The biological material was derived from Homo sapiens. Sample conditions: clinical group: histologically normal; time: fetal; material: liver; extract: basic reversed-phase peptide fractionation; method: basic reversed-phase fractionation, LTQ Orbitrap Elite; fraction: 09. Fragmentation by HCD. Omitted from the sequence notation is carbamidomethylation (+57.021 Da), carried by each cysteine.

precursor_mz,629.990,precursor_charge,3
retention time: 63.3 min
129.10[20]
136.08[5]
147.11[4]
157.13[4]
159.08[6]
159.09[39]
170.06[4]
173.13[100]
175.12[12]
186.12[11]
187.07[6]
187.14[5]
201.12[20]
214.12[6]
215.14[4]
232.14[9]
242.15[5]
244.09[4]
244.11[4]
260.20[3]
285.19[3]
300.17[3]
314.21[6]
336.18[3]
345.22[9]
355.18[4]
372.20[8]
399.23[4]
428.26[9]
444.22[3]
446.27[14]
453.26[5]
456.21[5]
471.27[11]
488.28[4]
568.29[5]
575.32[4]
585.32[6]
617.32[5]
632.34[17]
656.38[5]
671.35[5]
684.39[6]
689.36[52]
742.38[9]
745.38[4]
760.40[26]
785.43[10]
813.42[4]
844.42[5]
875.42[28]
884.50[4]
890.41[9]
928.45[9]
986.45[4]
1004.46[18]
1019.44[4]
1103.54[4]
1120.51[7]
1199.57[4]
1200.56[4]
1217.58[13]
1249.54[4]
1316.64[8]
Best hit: SLWGKVNVEDAGGETLGR (0.99)
Mods: none | Elemental formula: C81H130N24O28 | Calculated mass: 1886.9486 Da | Intensity explained: 77% | Bond coverage: 15 of 17 | Measured neutral mass: 1886.948 Da
What each peak is:
159.08	DA-CO internal
159.09	Imm-W
173.13	a2
175.12	y1
186.12	GK internal
187.07	DA internal
187.14	TL-CO internal
201.12	b2
214.12	VN internal
215.14	TL internal
232.14	y2
244.09	DAG internal
244.11	WG internal
285.19	GKV internal
300.17	LW internal
336.18	y7-H2O++
345.22	y3
372.20	WGK internal
399.23	GKVN internal
428.26	y4-H2O
444.22	b4
446.27	y4
471.27	WGKV internal
575.32	y5
632.34	y6
671.35	y7-H2O
689.36	y7
760.40	y8
785.43	b7
844.42	y16++
875.42	y9
884.50	b8
986.45	y10-H2O
1004.46	y10
1103.54	y11
1199.57	y12-H2O
1217.58	y12
1316.64	y13